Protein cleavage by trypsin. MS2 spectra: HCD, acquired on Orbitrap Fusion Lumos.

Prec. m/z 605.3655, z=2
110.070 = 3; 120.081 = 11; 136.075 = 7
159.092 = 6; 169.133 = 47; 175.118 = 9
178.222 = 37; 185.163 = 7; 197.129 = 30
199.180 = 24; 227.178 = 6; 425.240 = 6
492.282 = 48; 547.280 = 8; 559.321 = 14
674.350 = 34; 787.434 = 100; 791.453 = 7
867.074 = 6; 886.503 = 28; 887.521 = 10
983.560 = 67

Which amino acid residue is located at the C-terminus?
R, arginine.

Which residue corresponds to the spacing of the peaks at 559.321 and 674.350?
The spacing comes out at 115.029. That corresponds to aspartate (D), residue mass 115.027.

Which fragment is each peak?
175.118 [y1 +R]; 559.321 [y5]; 674.350 [y6 +D]; 787.434 [y7 +L]; 886.503 [y8 +V]; 983.560 [y9 +P]; 492.282 [y9(2+)]; 227.178 [b2 +LL]; 199.180 [a2]; 169.133 [PV-CO internal]; 197.129 [PV internal]; 425.240 [PVLD internal]

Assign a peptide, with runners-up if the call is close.
1. LLPVLDELAAR: 99%

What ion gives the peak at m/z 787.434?
The signal at m/z 787.434 corresponds to y7, namely the last 7 residues (LDELAAR), charge 1+.

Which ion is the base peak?
Assignment for m/z 787.434: y7, i.e. the last 7 residues (LDELAAR), charge 1+.

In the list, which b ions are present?
b2.